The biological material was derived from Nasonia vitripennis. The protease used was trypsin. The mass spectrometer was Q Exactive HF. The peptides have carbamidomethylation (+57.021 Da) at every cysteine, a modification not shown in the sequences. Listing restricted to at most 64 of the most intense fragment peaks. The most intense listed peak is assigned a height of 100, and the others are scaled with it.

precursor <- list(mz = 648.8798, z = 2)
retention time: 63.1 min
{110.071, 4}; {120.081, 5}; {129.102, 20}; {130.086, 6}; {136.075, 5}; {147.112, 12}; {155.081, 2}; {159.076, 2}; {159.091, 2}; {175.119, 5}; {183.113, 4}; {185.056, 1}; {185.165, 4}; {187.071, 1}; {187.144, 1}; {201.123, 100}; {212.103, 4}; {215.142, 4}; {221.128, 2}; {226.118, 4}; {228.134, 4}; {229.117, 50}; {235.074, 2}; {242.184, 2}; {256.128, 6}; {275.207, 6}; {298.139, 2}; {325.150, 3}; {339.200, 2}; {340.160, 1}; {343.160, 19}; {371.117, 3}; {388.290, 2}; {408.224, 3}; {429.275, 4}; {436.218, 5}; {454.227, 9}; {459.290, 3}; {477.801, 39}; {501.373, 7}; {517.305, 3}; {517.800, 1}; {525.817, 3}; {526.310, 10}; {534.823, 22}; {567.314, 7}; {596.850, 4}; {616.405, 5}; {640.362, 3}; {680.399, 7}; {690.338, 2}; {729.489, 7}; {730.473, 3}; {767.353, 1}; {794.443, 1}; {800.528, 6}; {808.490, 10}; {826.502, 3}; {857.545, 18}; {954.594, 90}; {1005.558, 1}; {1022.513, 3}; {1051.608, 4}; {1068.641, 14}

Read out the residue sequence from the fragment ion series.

The precursor appears at m/z 648.8798 with charge 2+; its neutral mass is 1295.745 Da.

y ladder from the C-terminus, baseline water + proton = 19.018:
y1 147.112: +128.094 = K
y2 275.207: +128.095 = K
y3 388.290: +113.083 = L/I
y4 501.373: +113.083 = L/I
y5 616.405: +115.032 = D
y6 729.489: +113.084 = L/I
y7 800.528: +71.039 = A
y8 857.545: +57.017 = G
y9 954.594: +97.049 = P
y10 1068.641: +114.047 = N
From the last y ion up to MH+: 228.11 = a gap that could be D + L/I, or E + V, or M + P

b-ion series, N-terminus onward, starting at 1.007 (a proton):
b2 229.117: +228.110 = a gap that could be D + L/I, or E + V, or M + P
b3 343.160: +114.043 = N

The steps fix {228.110}NPGALDLLKK, where a mass stands for residues that they leave open. Each L may be isoleucine.

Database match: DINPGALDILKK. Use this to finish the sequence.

DI weighs 228.111, for the gap of 228.110.
The whole peptide comes to 1295.745 Da, against 1295.745 measured.

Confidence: secure, 99%
Assignments: a2 201.123 | y9 954.594 | b2 229.117 | y9 2+ 477.801 | y10 2+ 534.823 | y1-H2O 129.102 | b3 343.160 | y8 857.545 | y10 1068.641 | y1 147.112 | y10-NH3 2+ 526.310 | int(PGALD) 454.227 | y6 729.489 | y4 501.373 | b11-NH3 2+ 567.314 | y2 275.207 | y1-NH3 130.086 | y7 800.528 | y5 616.405 | y8 2+ 429.275 | int(PGA) 226.118 | int(NP) 212.103 | y10-NH3 1051.608 | int(IN) 228.134 | p-NH3 2+ 640.362 | y10-H2O 2+ 525.817 | b3-H2O 325.150 | int(PGAL) 339.200 | int(LK) 242.184 | y3 388.290 | int(PG) 155.081 | int(NPGA) 340.160